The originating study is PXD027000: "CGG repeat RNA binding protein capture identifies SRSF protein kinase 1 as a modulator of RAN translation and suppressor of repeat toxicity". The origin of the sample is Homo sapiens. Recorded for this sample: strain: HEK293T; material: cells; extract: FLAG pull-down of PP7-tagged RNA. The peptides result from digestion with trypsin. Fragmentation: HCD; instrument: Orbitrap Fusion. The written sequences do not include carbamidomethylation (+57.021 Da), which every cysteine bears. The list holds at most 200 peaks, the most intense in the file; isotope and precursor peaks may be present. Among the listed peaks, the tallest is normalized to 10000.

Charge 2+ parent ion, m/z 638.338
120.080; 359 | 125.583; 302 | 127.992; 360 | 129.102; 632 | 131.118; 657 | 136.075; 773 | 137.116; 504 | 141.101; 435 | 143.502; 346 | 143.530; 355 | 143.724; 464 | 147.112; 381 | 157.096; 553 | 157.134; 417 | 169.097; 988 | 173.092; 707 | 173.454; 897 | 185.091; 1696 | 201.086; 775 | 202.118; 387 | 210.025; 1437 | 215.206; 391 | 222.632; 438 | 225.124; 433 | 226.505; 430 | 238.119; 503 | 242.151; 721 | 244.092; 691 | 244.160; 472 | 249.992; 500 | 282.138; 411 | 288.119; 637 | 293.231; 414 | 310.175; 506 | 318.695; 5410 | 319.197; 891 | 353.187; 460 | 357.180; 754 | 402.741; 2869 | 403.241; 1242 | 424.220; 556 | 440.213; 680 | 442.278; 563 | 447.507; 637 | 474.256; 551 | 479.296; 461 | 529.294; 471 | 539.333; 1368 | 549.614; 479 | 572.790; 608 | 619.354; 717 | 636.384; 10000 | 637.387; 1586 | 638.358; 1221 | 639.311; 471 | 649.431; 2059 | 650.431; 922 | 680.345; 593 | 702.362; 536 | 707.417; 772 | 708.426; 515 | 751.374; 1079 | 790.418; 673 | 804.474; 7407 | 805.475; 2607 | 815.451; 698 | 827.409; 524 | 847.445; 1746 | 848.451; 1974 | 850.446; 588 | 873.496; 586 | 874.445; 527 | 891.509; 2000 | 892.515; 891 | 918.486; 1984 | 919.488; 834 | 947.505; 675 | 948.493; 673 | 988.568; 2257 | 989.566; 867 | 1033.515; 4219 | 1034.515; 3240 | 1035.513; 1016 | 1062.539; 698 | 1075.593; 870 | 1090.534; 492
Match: AESPSPAPPPGLR (near certain, 99%)
Formula: C56H90N16O18
Theoretical neutral mass: 1274.6619 Da
Bonds covered: 8 of 12
Protein: Spindlin interactor and repressor of chromatin-binding protein (SPINDOC, Q9BUA3)
Residues: 306-318
Taxon: Homo sapiens
Measured neutral mass: 1274.661 Da
Order not fixed by the main ion series: A1-E2, P10-R13
Peaks accounted for:
141.101 → int(PA-CO)
157.096 → int(SP-CO)
169.097 → int(PA)
173.092 → a2
185.091 → int(SP)
201.086 → b2
288.119 → b3
318.695 → y6++
319.197 → y6++ 13C
402.741 → y8++
403.241 → y8++ 13C
442.278 → y4
529.294 → y11-H2O++
539.333 → y5
619.354 → y6-NH3
636.384 → y6
637.387 → y6 13C
707.417 → y7
708.426 → y7 13C
804.474 → y8
805.475 → y8 13C
873.496 → y9-H2O
891.509 → y9
892.515 → y9 13C
988.568 → y10
989.566 → y10 13C
1075.593 → y11